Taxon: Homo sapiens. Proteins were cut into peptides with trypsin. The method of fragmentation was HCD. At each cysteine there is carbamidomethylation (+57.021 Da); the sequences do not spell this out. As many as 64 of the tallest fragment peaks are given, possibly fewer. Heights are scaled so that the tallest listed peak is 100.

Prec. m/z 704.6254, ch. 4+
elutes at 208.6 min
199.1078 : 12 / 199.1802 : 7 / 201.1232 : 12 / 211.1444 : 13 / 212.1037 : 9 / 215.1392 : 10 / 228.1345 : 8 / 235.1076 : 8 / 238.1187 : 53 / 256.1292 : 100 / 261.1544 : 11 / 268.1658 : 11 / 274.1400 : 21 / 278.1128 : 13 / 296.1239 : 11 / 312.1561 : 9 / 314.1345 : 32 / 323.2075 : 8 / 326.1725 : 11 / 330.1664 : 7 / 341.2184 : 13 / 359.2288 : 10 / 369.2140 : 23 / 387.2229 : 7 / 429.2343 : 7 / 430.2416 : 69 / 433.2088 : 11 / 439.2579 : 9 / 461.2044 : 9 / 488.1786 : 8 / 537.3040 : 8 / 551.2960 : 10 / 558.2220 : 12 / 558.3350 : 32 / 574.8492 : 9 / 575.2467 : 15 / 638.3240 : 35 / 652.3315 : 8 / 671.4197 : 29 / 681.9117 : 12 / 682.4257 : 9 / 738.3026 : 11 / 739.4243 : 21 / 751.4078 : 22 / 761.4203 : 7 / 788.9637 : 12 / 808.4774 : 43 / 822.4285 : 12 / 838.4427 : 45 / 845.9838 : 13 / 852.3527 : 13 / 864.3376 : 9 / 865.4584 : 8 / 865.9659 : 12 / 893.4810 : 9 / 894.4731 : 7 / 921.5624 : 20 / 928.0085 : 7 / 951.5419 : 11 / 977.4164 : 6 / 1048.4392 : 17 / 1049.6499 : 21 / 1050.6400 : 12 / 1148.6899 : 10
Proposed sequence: ATTLPTDFNYNVDTLVQLHLKPGTR at M+1 (probable)
Modifications: none
Formula: C126H200N34O39
Calculated mass: 2813.4712 Da
Share of listed intensity explained: 50%
Backbone bonds with an ion: 12 of 24
Protein's organism: Homo sapiens
Observed mass: 2814.472 Da (M+1 peak)
Explained peaks: b(3)-H2O+ (256.1292) | y(4)+ (430.2416) | y(7)+ (808.4774) | y(5)+ (558.3350) | internal PTD (314.1345) | y(6)+ (671.4197) | b(4)-H2O+ (369.2140) | y(13)++ (739.4243) | b(3)+ (274.1400) | y(8)+ (921.5624) | internal PTDFN (575.2467) | y(15)++ (845.9838) | internal LVQ (341.2184) | y(12)++ (681.9117) | y(14)++ (788.9637) | internal PTD-H2O (296.1239) | y(10)+ (1148.6899) | a(4)+ (359.2288) | internal DTL-H2O (312.1561) | internal PTDF (461.2044) | y(10)++ (574.8492) | internal VDTL (429.2343) | b(4)+ (387.2229) | internal DTL (330.1664)